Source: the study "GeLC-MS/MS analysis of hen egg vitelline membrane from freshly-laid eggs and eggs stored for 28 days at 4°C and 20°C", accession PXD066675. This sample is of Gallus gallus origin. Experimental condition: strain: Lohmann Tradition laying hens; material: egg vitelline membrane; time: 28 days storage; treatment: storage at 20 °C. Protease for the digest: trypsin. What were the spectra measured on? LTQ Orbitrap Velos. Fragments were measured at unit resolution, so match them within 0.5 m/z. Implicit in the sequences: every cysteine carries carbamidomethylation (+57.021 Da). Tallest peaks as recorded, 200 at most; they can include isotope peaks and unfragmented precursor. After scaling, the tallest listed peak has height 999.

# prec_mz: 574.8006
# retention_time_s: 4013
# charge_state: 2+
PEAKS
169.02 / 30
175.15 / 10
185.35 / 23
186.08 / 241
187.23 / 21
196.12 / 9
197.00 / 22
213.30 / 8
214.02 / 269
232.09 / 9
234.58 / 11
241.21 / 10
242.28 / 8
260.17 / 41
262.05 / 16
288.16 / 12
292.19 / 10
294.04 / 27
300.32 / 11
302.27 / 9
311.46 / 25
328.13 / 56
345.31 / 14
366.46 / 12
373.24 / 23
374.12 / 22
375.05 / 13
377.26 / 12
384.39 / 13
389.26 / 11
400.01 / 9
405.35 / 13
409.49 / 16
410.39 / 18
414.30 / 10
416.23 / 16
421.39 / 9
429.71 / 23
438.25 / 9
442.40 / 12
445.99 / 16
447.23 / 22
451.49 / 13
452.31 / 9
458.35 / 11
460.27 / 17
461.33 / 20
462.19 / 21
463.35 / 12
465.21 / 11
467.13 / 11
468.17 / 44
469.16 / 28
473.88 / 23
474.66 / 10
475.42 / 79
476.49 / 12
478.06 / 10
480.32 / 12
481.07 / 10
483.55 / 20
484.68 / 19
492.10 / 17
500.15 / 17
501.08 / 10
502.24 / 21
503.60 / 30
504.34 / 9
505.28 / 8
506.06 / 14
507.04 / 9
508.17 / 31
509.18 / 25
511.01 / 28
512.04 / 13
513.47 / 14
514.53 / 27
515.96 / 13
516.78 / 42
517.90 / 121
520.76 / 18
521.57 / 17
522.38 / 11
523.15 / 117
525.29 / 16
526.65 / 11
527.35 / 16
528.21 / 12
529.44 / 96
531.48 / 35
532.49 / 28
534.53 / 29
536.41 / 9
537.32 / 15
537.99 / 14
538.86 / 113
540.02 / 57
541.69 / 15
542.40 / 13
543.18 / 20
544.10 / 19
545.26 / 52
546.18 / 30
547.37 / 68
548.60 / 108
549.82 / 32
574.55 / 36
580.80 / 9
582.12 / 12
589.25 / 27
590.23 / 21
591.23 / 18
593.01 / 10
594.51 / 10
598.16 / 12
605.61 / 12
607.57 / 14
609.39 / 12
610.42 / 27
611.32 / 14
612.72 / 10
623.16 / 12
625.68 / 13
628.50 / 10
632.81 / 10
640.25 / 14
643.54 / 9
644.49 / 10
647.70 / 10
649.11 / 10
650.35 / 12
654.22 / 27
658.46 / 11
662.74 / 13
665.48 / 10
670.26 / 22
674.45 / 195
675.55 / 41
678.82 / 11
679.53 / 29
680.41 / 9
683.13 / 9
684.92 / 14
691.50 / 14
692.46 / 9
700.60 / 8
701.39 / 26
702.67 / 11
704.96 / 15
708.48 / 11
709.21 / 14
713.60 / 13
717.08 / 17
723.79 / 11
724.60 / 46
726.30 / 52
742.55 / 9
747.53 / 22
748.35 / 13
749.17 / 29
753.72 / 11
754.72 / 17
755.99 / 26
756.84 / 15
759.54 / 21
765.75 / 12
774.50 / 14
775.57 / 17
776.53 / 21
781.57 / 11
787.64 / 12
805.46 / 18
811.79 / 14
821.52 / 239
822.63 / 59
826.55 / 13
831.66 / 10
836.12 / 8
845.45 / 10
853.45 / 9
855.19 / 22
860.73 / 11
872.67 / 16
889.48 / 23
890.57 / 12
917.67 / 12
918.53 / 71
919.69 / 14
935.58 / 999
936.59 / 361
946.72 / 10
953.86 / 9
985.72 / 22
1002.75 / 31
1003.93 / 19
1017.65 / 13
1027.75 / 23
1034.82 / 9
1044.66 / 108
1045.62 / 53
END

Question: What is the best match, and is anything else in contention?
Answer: NVNFDGEILK (confidence 99%)

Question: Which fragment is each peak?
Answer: a2 (186.08), b2 (214.02), y2 (260.17), b3 (328.13), y3 (373.24), a4 (447.23), b4 (475.42), b4 isotope (476.49), y9^2+ (517.90), y6 (674.45), y6 isotope (675.55), b7 (776.53), y7 (821.52), y7 isotope (822.63), b8 (889.48), b8 isotope (890.57), y8-NH3 (918.53), y8-NH3 isotope (919.69), y8 (935.58), y8 isotope (936.59)

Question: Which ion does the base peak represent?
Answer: The ion y8 accounts for m/z 935.58: the last 8 residues (NFDGEILK), charge 1+.

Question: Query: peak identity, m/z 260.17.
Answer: Peak at m/z 260.17, assigned y2: the last 2 residues (LK), charge 1+.

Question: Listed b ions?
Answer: b2, b3, b4, b7 and b8.